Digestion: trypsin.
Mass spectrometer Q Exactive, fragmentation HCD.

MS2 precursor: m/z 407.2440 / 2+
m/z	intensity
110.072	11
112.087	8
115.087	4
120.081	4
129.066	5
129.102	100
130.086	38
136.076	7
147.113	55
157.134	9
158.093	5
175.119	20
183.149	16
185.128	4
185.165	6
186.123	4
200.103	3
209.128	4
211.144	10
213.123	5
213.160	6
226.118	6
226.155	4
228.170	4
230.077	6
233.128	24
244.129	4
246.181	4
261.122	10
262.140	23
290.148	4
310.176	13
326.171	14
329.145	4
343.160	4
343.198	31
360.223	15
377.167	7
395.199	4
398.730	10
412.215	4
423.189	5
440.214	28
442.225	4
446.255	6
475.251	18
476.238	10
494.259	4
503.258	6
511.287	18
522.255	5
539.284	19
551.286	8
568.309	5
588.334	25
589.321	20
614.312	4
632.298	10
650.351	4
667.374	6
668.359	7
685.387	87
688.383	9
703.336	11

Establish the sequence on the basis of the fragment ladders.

The uncharged mass of the precursor at m/z 407.2440 (2+) is 812.473 Da.

y series, C-terminal end first, starting from the mass of water plus a proton (19.018):
y1 147.113: +128.095 = K
y2 246.181: +99.068 = V
y3 360.223: +114.042 = N
y4 475.251: +115.028 = D
y5 588.334: +113.083 = L/I
y6 685.387: +97.053 = P
From the last y ion to the intact peptide (MH+): 128.09 = K

The b-ion series, read from the N-terminus, with a start of 1.007 (one proton):
b2 226.155: +225.148 = a gap that could be K + P
b(n) 568.309: +342.154 = a stretch of undetermined residues
b(n) 667.374: +99.065 = V
Step from the last b ion to MH+ less water: 128.10 = K

Matched to KPLDNVK, 812.476 Da calc. Telling L from I takes more than these masses.

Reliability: very strong, 99%
Identified fragments: y1-H2O (129.102), y1-NH3 (130.086), y1 (147.113), b2-NH3 (209.128), b2 (226.155), y2-H2O (228.170), y2 (246.181), int(PLD) (326.171), int(DNV) (329.145), int(LDN) (343.160), y6^2 (343.198), y3 (360.223), precursor-NH3^2 (398.730), int(PLDN) (440.214), y4 (475.251), int(PLDNV) (539.284), b5-NH3 (551.286), b5 (568.309), y5 (588.334), b6-NH3 (650.351), b6 (667.374), y6-NH3 (668.359), y6 (685.387)